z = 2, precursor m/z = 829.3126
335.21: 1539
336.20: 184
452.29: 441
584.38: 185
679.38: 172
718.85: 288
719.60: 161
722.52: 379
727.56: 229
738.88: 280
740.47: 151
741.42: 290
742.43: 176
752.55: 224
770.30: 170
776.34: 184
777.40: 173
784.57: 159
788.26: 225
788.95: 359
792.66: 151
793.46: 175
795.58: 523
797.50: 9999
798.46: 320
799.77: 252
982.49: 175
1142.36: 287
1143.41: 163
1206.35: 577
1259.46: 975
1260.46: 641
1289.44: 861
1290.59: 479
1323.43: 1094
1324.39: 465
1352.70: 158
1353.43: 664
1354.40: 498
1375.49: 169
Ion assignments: 335.21 [y2] | 452.29 [b1] | 741.42 [b3] | 742.43 [b3 isotope] | 1206.35 [y8] | 1323.43 [b7] | 1324.39 [b7 isotope]
Best candidate: [+304.2054]-FC[+57.0215]EM[+15.9949]C[+57.0215]C[+57.0215]DC[+57.0215]R
Est. probability: 90%
Modifications: an iTRAQ 8-plex tag on the N-terminus, carbamidomethylation on C2, oxidation on M4, carbamidomethylation on C5, carbamidomethylation on C6 and carbamidomethylation on C8 | Calculated monoisotopic mass: 1656.6130 Da | Mass error: -1.4 ppm | Intensity explained: 19% | Backbone bonds with an ion: 3 of 8 | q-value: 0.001 | From protein: Serine/threonine-protein phosphatase 4 regulatory subunit 1 (Ppp4r1, Q8VI02) | Protein positions: 217-225 | Precursor neutral mass: 1656.611 Da | Order not fixed by the main ion series: C2-E3, M4-D7, C8-R9

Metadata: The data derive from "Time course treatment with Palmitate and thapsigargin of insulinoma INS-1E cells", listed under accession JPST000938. Species of origin: Rattus rattus. Sample conditions: material: INS-1E insulinoma cells; strain: INS-1E. Cleavage enzyme: trypsin. How were the spectra acquired? On LTQ Orbitrap Velos, using CID. Fragment m/z values are accurate only to about 0.5.